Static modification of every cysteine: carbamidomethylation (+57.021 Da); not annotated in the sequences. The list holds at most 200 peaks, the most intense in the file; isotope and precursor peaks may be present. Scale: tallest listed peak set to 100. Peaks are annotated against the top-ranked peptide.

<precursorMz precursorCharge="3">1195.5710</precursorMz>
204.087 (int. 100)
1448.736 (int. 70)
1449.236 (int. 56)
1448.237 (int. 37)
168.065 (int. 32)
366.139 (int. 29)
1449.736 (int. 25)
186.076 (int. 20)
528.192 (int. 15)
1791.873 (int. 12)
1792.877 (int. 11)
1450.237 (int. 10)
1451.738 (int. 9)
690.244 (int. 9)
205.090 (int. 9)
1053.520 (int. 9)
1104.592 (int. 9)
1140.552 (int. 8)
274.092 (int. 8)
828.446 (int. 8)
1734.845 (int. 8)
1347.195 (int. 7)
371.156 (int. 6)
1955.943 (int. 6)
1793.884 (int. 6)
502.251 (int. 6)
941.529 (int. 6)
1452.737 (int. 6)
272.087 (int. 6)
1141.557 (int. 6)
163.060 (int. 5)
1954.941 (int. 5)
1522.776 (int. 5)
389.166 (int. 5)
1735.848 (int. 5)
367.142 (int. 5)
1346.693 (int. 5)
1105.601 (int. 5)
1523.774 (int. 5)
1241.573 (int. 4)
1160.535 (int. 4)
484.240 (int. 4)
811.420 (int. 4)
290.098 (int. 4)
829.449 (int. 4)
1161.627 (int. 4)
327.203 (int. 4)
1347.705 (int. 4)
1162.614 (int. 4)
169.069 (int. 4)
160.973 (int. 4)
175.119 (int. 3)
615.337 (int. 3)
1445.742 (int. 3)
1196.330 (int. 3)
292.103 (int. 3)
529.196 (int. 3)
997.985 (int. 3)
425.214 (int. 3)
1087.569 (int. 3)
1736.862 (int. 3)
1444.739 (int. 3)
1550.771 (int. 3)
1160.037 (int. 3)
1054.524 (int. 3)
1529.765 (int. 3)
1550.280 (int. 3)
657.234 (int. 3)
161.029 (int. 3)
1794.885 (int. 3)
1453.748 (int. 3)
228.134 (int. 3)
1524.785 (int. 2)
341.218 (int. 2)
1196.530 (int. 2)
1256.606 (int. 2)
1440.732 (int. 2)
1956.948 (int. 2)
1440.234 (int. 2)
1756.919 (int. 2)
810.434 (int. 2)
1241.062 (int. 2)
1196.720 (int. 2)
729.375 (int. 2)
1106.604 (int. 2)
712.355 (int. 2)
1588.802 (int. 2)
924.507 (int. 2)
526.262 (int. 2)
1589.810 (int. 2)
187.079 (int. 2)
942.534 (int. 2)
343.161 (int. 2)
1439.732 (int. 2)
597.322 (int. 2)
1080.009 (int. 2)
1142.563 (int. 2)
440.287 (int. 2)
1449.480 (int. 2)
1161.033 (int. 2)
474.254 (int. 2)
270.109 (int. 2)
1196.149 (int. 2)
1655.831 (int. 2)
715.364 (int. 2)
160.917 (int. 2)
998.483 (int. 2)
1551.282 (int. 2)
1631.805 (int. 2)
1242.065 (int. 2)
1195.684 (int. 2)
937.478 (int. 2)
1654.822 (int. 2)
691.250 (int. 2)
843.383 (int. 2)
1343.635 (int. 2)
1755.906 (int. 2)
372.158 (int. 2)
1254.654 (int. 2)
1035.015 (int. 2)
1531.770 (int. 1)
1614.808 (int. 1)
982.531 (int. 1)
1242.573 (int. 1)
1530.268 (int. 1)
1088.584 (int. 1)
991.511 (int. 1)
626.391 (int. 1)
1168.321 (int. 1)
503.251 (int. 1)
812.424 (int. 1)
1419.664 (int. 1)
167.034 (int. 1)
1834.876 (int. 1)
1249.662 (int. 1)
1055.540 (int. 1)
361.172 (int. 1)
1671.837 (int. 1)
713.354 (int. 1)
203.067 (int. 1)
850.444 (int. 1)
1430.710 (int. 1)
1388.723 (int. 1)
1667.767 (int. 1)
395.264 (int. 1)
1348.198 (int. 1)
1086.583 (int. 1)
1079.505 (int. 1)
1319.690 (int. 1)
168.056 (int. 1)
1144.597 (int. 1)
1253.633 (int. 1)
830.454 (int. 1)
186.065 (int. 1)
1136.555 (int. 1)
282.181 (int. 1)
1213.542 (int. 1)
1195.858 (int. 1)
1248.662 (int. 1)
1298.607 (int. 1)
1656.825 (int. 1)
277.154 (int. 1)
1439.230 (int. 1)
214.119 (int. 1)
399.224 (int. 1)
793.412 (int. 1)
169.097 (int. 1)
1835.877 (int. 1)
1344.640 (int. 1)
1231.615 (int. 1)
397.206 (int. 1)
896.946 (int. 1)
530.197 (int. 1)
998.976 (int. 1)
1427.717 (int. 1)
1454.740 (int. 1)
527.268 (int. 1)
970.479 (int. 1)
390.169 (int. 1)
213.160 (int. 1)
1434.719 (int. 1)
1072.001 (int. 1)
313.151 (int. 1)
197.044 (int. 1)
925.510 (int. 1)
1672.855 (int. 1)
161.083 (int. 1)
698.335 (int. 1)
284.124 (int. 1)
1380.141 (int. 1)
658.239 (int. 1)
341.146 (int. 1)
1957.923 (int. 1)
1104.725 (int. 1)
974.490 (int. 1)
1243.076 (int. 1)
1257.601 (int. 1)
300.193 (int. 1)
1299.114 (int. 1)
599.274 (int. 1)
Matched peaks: y1 = 175.119; y3 = 425.214; y4 = 526.262; y7 = 850.444; y8 = 937.478; y12 = 1319.690; y14 = 1531.770; y15 = 1588.802; b2 = 203.067; b3 = 290.098; b4 = 389.166; b5 = 502.251; b6 = 615.337; b7 = 729.375; b8 = 828.446; b9 = 941.529; b10 = 1104.592; b11 = 1161.627; b14 = 1444.739; b17 = 1755.906; y16-NH3 = 1734.845; b3-H2O = 272.087; b4-H2O = 371.156; b5-H2O = 484.240; b6-H2O = 597.322; b7-NH3 = 712.355; b8-H2O = 810.434; b8-NH3 = 811.420; b9-NH3 = 924.507; b10-H2O = 1086.583; b10-NH3 = 1087.569; b11-NH3 = 1144.597; a4 = 361.172; a5 = 474.254; HexNAc-2H2O oxonium = 168.065; HexNAc-H2O oxonium = 186.076; HexNAc oxonium = 204.087; HexHexNAc oxonium = 366.139; Hex2HexNAc oxonium = 528.192; Y0++ = 1346.693; Y1++ = 1448.237; internal-AP = 169.097; internal-VI = 213.160; internal-NV = 214.119; internal-LN = 228.134; internal-GPD = 270.109; internal-LY = 277.154; internal-SVI-H2O = 282.181; internal-PDA = 284.124; internal-SVI = 300.193; internal-LNV = 327.203; internal-GPDA = 341.146; internal-ILN = 341.218; internal-PTIS = 399.224; internal-VILN = 440.287; HexNAc-2H2O oxonium isotope = 169.069; HexNAc-H2O oxonium isotope = 187.079; HexNAc oxonium isotope = 205.090; HexHexNAc oxonium isotope = 367.142; b4-H2O isotope = 372.158; b4 isotope = 390.169; b5 isotope = 503.251; y4 isotope = 527.268; Hex2HexNAc oxonium isotope = 529.196; Hex2HexNAc oxonium 2nd isotope = 530.197; b7-NH3 isotope = 713.354; b8-NH3 isotope = 812.424; b8 isotope = 829.449; b8 2nd isotope = 830.454; b9-NH3 isotope = 925.510; b9 isotope = 942.534; b10 isotope = 1105.601; b10 2nd isotope = 1106.604; Y0++ isotope = 1347.195; Y0++ 2nd isotope = 1347.705; Y0++ 3rd isotope = 1348.198; b14 isotope = 1445.742; Y1++ isotope = 1448.736; Y1++ 2nd isotope = 1449.236; Y1++ 3rd isotope = 1449.736; y15 isotope = 1589.810; y16-NH3 isotope = 1735.848; y16-NH3 2nd isotope = 1736.862; b17 isotope = 1756.919
Top hit: SDSVILNVLYGPDAPTISPLNTSYR with an N-glycan of about 892 Da, composition not settled
Match confidence: high, 90%
Measured neutral mass: 3583.691 Da

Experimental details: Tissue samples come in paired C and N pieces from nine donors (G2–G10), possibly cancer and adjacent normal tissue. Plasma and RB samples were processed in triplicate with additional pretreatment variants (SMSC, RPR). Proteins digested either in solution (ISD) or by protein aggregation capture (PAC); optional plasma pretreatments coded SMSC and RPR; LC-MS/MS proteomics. Protease for the digest: trypsin. The spectra were recorded with HCD fragmentation.